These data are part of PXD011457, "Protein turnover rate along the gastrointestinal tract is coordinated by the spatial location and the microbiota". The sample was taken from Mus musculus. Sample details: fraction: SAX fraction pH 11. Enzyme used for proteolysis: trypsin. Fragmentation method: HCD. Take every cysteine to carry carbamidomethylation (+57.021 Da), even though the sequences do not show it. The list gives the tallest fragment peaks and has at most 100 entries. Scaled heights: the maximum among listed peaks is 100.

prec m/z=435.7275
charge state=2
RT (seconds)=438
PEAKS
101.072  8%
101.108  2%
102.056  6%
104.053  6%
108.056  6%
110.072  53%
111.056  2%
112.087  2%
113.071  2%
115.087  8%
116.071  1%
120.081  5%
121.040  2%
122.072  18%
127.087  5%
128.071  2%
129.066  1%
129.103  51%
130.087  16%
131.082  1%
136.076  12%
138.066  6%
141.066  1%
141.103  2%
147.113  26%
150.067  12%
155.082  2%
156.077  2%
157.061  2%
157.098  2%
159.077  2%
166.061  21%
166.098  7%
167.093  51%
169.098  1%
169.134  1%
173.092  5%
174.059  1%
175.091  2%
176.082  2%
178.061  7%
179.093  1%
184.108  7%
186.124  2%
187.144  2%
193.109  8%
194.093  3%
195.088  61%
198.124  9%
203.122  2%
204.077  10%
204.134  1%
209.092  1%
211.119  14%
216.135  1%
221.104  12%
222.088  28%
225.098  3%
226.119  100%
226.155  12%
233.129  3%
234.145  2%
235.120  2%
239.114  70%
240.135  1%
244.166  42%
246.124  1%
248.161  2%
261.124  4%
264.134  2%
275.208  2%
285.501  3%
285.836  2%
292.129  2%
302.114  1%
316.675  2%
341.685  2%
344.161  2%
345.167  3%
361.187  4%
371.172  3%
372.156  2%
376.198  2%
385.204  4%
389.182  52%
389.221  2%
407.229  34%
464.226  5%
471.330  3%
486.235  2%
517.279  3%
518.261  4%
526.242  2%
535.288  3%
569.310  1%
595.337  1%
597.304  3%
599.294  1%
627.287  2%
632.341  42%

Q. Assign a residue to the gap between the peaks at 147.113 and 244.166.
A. Here the gap is 97.053, a match for proline (P) with its residue mass of 97.053.

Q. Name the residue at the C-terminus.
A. Lysine (K)

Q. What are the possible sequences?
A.
* THPQYPK | near certain, 99%

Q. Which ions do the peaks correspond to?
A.
ion	m/z
immonium Q	101.072
immonium K	101.108
immonium H	110.072
y1-18	129.103
y1-17	130.087
immonium Y	136.076
y1	147.113
a2	211.119
b2-18	221.104
y2-18	226.155
b2	239.114
y2	244.166
y5(2+)	316.675
y6(2+)	385.204
int(PQY)	389.182
y3-18	389.221
y3	407.229
b4	464.226
int(PQYP)	486.235
y4-18	517.279
y4-17	518.261
int(HPQY)	526.242
y4	535.288
a5	599.294
b5	627.287
y5	632.341

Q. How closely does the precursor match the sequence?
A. The m/z calculates to 435.7271, so the error is +1.0 ppm.